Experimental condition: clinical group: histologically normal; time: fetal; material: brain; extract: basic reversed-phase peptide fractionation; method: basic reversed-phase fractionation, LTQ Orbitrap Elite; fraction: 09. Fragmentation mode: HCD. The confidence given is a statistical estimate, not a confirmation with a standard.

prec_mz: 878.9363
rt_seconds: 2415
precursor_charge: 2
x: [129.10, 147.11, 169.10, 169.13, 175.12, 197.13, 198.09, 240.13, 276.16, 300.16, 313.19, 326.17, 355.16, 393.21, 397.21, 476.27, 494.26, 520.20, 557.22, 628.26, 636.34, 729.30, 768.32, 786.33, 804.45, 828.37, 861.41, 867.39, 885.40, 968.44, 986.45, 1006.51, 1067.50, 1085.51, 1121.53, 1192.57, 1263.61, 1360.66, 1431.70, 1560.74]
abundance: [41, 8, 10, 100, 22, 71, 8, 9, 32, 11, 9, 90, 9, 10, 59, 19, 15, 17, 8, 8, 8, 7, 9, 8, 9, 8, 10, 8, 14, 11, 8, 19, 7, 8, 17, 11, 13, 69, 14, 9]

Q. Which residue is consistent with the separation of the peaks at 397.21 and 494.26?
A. The peaks are 97.05 apart, matching proline (P) with residue mass 97.05.

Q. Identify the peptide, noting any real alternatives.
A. PVEAPAAN[+0.9840]SDQTVTVKE (confidence 99%)

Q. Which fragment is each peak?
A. [(169.10, "internal AP"), (169.13, "a2"), (197.13, "b2"), (240.13, "internal APA"), (276.16, "y2"), (300.16, "internal VEA"), (326.17, "b3"), (355.16, "internal PAAN[+0.9840]"), (397.21, "b4"), (476.27, "y4"), (494.26, "b5"), (557.22, "internal PAAN[+0.9840]SD"), (636.34, "b7"), (804.45, "y7"), (1006.51, "y9"), (1121.53, "y10"), (1192.57, "y11"), (1263.61, "y12"), (1360.66, "y13"), (1431.70, "y14"), (1560.74, "y15")]